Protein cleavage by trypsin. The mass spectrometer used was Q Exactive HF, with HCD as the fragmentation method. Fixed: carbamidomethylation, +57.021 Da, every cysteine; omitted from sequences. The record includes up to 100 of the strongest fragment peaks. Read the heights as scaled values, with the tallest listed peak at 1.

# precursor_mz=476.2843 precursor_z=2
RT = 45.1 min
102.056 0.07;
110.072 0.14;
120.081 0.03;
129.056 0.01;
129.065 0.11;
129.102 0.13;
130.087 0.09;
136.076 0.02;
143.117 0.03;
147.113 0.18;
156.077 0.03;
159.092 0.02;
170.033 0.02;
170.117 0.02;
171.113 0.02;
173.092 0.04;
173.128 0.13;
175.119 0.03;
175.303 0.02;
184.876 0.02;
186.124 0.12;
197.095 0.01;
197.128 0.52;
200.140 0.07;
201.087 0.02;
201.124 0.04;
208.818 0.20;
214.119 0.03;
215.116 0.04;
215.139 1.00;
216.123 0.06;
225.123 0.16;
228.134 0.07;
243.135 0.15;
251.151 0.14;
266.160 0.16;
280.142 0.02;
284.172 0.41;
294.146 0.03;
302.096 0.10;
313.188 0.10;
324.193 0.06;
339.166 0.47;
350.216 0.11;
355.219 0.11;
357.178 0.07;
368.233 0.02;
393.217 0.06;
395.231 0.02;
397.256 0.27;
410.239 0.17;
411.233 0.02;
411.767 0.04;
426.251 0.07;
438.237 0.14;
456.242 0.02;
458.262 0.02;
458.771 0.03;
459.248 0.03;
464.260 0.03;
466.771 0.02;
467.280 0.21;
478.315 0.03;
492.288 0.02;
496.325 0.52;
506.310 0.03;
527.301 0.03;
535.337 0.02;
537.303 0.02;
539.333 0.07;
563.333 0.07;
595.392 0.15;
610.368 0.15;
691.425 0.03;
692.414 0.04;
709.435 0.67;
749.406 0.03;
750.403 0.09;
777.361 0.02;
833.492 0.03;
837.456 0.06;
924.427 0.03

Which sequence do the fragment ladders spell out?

Precursor: m/z 476.2843; charge: 2+; neutral mass: 950.554 Da.

y ladder, starting at 19.018 for water plus a proton, read from the C-terminus:
y1 147.113: +128.095 = K
y2 284.172: +137.059 = H
y3 397.256: +113.084 = L/I
y4 496.325: +99.069 = V
y5 595.392: +99.067 = V
y6 709.435: +114.043 = N
From the last y ion to the whole peptide (MH+): 242.13 = possibly E + L/I, or K + N (order not shown)

b ladder, read from the N-terminal end, beginning with a proton (1.007):
b2 243.135: +242.128 = possibly E + L/I, or K + N (order not shown)
b3 357.178: +114.043 = N
b4 456.242: +99.064 = V

Sequence with mass gaps: [242.128 Da]NVVLHK. Each L may be isoleucine.

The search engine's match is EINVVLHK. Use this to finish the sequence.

EI weighs 242.127, for the gap of 242.128.
Total: 950.555 Da calculated, 950.554 Da from the precursor.

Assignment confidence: 0.99
Peaks accounted for: {"102.06": "a1", "110.07": "Imm-H", "129.10": "y1-H2O", "130.09": "y1-NH3", "147.11": "y1", "186.12": "internal NV-CO", "200.14": "internal IN-CO", "214.12": "internal NV", "215.14": "a2", "225.12": "b2-H2O", "228.13": "internal IN", "243.14": "b2", "251.15": "internal LH", "266.16": "y2-H2O", "284.17": "y2", "313.19": "internal NVV", "339.17": "b3-H2O", "350.22": "internal VLH", "355.22": "y6^2", "357.18": "b3", "397.26": "y3", "411.77": "y7^2", "438.24": "b4-H2O", "456.24": "b4", "467.28": "parent-H2O^2", "478.32": "y4-H2O", "496.33": "y4", "537.30": "b5-H2O", "595.39": "y5", "692.41": "y6-NH3", "709.44": "y6"}